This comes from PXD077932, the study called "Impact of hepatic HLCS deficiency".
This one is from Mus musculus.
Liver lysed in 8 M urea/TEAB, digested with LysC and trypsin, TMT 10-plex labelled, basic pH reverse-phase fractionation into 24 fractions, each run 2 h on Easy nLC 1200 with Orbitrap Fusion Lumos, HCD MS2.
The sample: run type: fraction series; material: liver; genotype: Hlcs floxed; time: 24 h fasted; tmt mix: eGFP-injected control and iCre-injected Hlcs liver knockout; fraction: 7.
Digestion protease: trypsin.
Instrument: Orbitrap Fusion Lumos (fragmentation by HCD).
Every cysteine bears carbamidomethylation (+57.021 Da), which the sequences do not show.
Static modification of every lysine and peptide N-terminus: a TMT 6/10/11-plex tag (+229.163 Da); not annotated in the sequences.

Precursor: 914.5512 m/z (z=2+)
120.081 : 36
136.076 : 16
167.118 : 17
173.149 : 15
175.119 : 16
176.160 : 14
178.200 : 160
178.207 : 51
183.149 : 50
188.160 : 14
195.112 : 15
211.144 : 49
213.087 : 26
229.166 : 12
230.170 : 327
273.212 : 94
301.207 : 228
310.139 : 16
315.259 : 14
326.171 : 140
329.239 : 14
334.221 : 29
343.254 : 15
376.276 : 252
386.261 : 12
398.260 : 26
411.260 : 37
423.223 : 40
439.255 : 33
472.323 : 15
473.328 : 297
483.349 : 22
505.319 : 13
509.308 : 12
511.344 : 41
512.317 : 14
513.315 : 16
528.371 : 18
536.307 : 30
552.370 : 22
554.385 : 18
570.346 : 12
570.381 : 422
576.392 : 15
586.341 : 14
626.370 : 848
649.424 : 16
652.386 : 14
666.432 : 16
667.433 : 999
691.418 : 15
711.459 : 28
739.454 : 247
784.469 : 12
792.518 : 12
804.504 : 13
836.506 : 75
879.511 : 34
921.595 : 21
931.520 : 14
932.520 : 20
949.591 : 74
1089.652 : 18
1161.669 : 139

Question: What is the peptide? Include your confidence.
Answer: APLDIPIPDPPPK (0.99)

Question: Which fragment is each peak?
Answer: PP-CO internal = 167.118, PL-CO internal = 183.149, PP internal = 195.112, PL internal = 211.144, PD internal = 213.087, intact tag = 230.170, a1+ = 273.212, b1+ = 301.207, PDP internal = 310.139, PLD internal = 326.171, y1+ = 376.276, b2+ = 398.260, PIPD internal = 423.223, PLDI internal = 439.255, y2+ = 473.328, a3+ = 483.349, b3+ = 511.344, PLDIP internal = 536.307, y3-H2O+ = 552.370, y3+ = 570.381, b4+ = 626.370, y4-H2O+ = 649.424, y4+ = 667.433, a5+ = 711.459, b5+ = 739.454, b6+ = 836.506, y6+ = 879.511, a7+ = 921.595, b7+ = 949.591, y8+ = 1089.652, b9+ = 1161.669

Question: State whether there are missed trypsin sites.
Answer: No missed sites.

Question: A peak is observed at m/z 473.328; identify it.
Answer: The identity of the m/z 473.328 peak is y2+: the last 2 residues (PK), charge 1+.